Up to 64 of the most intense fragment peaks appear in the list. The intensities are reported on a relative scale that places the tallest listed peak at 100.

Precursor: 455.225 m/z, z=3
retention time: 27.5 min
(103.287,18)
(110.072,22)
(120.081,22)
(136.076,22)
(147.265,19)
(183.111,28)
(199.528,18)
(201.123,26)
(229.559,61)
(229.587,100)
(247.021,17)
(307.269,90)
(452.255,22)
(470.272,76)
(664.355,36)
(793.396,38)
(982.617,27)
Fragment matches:
110.072,H immonium
201.123,a2+
452.255,y4-H2O+
470.272,y4+
664.355,y6+
793.396,y7+
ID: IDNDLEGHPTPR
Estimated confidence: fairly high
PTMs: none; Elemental formula: C57H90N18O21; Monoisotopic mass: 1362.6528 Da; Share of listed intensity explained: 34%; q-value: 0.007; Measured neutral mass: 1362.653 Da

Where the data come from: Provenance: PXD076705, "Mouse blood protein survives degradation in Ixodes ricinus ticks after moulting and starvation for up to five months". Biological source: Ixodes ricinus. Sample conditions: material: whole tick protein extract (pooled ticks). The enzyme used for digestion was trypsin. Acquisition: HCD on Q Exactive HF.